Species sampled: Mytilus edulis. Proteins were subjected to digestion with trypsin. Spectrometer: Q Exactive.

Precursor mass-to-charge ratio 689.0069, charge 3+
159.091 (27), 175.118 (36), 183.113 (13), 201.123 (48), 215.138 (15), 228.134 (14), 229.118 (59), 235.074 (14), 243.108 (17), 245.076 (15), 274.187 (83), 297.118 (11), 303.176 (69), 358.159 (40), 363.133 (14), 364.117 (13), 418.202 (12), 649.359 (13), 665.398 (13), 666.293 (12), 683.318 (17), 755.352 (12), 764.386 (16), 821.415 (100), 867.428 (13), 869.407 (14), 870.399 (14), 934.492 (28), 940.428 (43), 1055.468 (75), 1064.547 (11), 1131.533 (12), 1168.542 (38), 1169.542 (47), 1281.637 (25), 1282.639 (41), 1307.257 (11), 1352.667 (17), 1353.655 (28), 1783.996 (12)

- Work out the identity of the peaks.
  [(1055.468, "y(8)"), (303.176, "y(2)"), (229.118, "b(2)"), (201.123, "a(2)"), (1169.542, "y(9) isotope"), (940.428, "y(7)"), (358.159, "b(3)"), (1168.542, "y(9)"), (175.118, "y(1)"), (159.091, "imm(W)"), (1281.637, "y(10)"), (683.318, "y(5)"), (1352.667, "y(11)"), (243.108, "int. NQ"), (245.076, "int. DE"), (869.407, "y(6)"), (228.134, "int. LN"), (666.293, "y(5)-NH3"), (418.202, "y(3)")]

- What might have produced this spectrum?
  IDELNQALIDAWQHDQR
Match probability: 99%